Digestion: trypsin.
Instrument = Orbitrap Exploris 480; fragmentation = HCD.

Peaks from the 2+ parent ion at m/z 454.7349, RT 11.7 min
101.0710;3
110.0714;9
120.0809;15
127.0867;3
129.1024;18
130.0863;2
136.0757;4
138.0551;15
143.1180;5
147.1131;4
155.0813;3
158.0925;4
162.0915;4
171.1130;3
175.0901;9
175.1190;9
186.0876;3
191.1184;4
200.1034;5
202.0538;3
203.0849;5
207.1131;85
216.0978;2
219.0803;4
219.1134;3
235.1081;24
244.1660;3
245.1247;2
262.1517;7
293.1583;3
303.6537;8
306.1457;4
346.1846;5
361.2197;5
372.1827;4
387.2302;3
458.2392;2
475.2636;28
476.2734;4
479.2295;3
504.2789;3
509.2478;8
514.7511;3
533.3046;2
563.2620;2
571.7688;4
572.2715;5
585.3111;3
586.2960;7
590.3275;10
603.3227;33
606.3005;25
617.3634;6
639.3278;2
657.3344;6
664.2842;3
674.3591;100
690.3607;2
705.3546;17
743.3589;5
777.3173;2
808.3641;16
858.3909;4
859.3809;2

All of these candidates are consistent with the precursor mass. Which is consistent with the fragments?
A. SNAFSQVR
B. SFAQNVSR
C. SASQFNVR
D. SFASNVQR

B, that is, SFAQNVSR. Matches among the b and y ions: 1 for A, 8 for B, 1 for C and 5 for D.

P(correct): 0.99
Explained peaks:
y1: 175.1190
y2: 262.1517
y3: 361.2197
y4: 475.2636
y5: 603.3227
y6: 674.3591
b2: 235.1081
b3: 306.1457
y1-NH3: 158.0925
y2-NH3: 245.1247
y4-NH3: 458.2392
y5-H2O: 585.3111
y5-NH3: 586.2960
y5-H2O++: 293.1583
y6-NH3: 657.3344
a2: 207.1131
int. FA-CO: 191.1184
int. AQ: 200.1034
int. FA: 219.1134
imm. Q: 101.0710
imm. F: 120.0809